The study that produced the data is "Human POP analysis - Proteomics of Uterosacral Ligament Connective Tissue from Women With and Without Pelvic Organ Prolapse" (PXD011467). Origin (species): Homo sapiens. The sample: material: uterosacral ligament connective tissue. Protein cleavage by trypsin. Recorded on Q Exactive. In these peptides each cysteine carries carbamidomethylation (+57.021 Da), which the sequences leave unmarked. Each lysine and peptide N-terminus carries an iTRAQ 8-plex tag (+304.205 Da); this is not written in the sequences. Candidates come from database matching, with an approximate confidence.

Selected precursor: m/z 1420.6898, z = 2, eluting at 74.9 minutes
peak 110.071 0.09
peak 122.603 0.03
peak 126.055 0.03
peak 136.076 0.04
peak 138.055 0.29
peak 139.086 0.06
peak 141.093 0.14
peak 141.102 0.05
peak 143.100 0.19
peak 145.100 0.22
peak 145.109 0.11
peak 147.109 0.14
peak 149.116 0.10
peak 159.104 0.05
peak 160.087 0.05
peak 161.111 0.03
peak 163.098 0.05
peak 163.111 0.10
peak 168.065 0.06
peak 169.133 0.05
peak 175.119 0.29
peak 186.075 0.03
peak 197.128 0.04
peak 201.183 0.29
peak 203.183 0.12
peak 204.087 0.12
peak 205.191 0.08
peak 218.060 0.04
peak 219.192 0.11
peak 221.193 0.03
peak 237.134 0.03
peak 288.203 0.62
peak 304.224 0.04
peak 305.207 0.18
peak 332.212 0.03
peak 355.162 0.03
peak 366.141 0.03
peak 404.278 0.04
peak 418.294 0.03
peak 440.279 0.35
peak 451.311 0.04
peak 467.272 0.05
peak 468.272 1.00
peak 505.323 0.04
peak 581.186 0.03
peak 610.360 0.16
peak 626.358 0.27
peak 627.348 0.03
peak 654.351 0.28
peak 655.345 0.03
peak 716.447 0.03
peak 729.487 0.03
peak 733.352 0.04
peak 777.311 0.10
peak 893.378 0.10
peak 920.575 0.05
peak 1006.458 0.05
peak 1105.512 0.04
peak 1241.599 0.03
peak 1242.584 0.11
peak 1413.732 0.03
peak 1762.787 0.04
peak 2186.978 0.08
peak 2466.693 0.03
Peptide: YWPQEAGEYAVHVLCNSEDIR
Match confidence: strong
Other candidates: -
Molecular formula: C119[13C]7H186N33[15N]O39S
Theoretical neutral mass: 2839.3542 Da
Matched intensity: 49%
Source protein: Filamin-A (FLNA, P21333)
Location: 635-655
Protein's organism: Homo sapiens
Measured neutral mass: 2839.365 Da
Stretches of unproven order: P3-V11, N16-D19
Peaks accounted for: {"175.119": "y1 +R", "288.203": "y2 +I", "733.352": "y6", "893.378": "y7 +C", "1006.458": "y8 +L", "1105.512": "y9 +V", "1242.584": "y10 +H", "2186.978": "y19", "468.272": "b1 +Y", "654.351": "b2 +W", "440.279": "a1", "626.358": "a2", "237.134": "VH internal", "355.162": "PQE internal", "110.071": "immonium H", "136.076": "immonium Y"}